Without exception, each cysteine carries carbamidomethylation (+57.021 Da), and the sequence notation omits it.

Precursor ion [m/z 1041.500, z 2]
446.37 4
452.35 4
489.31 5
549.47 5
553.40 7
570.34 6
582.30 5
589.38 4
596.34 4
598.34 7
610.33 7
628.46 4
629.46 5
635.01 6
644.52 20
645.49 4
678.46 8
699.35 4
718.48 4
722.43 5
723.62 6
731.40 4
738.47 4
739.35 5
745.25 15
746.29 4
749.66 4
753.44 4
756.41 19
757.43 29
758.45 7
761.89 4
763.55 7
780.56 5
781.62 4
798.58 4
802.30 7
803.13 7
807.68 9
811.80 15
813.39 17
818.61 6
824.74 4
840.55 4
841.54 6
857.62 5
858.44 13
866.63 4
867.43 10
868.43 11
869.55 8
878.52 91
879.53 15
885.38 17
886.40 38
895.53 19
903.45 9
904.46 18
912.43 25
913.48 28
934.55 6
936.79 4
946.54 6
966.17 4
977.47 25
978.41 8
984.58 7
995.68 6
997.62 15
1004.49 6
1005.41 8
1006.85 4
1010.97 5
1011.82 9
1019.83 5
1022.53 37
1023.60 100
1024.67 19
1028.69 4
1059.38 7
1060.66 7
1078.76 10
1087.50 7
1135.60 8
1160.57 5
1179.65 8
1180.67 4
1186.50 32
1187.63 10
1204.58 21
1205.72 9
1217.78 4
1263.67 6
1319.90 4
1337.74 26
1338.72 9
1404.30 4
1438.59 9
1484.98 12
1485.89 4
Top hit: DVMDHFGTTTVPHPTGTIR
Confidence: very high
Modifications: none
Formula: C90H140N26O29S
Share of listed intensity explained: 39%
Cleavages seen: 10 of 18
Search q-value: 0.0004
Species: Myxococcus xanthus
Precursor neutral mass: 2080.985 Da
Residues the ladder does not order: D1-D4, P12-H13, P14-T15, G16-R19
Ions assigned: 446.37 (y4), 570.34 (a5), 598.34 (b5), 644.52 (y6), 645.49 (y6 M+1), 745.25 (b6), 746.29 (b6 M+1), 763.55 (y7-H2O), 802.30 (b7), 811.80 (y15++), 878.52 (y8), 879.53 (y8 M+1), 885.38 (b8-H2O), 903.45 (b8), 977.47 (y9), 978.41 (y9 M+1), 1004.49 (b9), 1060.66 (y10-H2O), 1078.76 (y10), 1087.50 (b10-H2O), 1179.65 (y11), 1180.67 (y11 M+1), 1186.50 (b11-H2O), 1187.63 (b11-H2O M+1), 1204.58 (b11), 1205.72 (b11 M+1), 1263.67 (y12-NH3), 1337.74 (y13), 1338.72 (y13 M+1), 1438.59 (b13), 1484.98 (y14), 1485.89 (y14 M+1)

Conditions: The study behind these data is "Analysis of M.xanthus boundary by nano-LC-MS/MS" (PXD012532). Organism: Myxococcus xanthus DK 1622. Proteomics of Myxococcus xanthus colony boundaries formed between wild-type DK1622 and the incompatible immunity mutant ΔMXAN_0049 on agar plates. Cells from the boundary zone are compared with cells from non-boundary interaction zones (DK1622 against DK1622 and ΔMXAN_0049 against ΔMXAN_0049), with three biological replicates each. Peptides were generated by digestion with trypsin. The instrument in this experiment was LTQ Orbitrap Velos; ions were fragmented by CID. Expect fragment mass errors of up to 0.5 m/z.